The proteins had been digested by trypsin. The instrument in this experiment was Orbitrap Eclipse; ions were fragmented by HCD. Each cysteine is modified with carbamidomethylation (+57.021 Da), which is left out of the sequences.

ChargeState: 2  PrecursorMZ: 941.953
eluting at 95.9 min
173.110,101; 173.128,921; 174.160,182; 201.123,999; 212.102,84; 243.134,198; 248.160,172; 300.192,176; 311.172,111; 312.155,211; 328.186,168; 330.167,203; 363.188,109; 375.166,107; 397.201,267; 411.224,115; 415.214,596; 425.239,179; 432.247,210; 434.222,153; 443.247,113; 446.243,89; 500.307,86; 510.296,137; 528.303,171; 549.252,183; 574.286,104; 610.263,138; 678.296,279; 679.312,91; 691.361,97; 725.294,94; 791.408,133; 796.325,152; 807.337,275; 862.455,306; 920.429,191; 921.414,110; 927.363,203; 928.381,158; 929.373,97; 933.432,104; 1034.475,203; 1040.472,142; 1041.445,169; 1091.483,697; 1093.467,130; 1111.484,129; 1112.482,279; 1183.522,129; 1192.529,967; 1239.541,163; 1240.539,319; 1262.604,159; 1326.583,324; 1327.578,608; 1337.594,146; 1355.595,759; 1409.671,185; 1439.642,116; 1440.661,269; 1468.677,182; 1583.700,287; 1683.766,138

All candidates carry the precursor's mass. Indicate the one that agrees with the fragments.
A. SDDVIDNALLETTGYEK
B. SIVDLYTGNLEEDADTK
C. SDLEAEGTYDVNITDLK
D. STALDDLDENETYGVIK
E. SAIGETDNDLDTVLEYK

It's B: SIVDLYTGNLEEDADTK.

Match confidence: good, 90%
Marked peaks: 173.128 -> a(2)+ | 201.123 -> b(2)+ | 243.134 -> int(LE) | 248.160 -> y(2)+ | 300.192 -> b(3)+ | 328.186 -> int(IVD) | 363.188 -> y(3)+ | 397.201 -> b(4)-H2O+ | 415.214 -> b(4)+ | 434.222 -> y(4)+ | 500.307 -> a(5)+ | 510.296 -> b(5)-H2O+ | 528.303 -> b(5)+ | 549.252 -> y(5)+ | 678.296 -> y(6)+ | 691.361 -> b(6)+ | 807.337 -> y(7)+ | 920.429 -> y(8)+ | 933.432 -> p-NH3++ | 1034.475 -> y(9)+ | 1091.483 -> y(10)+ | 1192.529 -> y(11)+ | 1337.594 -> y(12)-H2O+ | 1355.595 -> y(12)+ | 1468.677 -> y(13)+ | 1583.700 -> y(14)+